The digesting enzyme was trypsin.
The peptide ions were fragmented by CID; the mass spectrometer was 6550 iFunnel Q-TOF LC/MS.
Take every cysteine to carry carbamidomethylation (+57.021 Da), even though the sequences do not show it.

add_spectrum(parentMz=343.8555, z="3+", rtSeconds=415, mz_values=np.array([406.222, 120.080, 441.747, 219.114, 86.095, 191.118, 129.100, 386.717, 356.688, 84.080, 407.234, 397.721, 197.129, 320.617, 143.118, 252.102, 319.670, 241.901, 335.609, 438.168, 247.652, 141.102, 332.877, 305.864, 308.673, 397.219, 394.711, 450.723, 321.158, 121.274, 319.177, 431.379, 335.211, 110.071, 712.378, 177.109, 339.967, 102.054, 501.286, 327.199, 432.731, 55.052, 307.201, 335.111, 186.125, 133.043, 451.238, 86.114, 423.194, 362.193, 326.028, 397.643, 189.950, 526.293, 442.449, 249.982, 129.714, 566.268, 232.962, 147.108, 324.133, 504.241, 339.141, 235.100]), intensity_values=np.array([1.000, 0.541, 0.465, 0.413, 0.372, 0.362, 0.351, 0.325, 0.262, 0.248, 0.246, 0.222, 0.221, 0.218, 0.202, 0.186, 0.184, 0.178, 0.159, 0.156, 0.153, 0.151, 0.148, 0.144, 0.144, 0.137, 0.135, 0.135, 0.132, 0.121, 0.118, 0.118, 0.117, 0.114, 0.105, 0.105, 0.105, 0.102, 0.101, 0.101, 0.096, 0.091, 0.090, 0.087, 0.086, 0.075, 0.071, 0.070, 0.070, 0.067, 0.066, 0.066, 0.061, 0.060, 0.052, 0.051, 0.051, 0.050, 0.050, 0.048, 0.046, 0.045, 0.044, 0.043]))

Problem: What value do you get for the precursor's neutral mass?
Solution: Mass (neutral) 1028.545 Da, computed as (m/z − 1.00728) × 3.

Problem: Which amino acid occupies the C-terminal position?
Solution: That is lysine (K).

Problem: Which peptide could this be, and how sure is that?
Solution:
#1 FAVGEHNKK | 0.95

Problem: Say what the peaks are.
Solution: 712.378: y6+, 356.688: y6++, 406.222: y7++, 441.747: y8++, 219.114: b2+, 321.158: b6++, 319.177: y5-H2O++, 319.670: y5-NH3++, 397.219: y7-H2O++, 191.118: a2+, 324.133: int. GEH, 110.071: H immonium, 120.080: F immonium

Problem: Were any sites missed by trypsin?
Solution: The enzyme failed to cut after K8, giving a count of 1.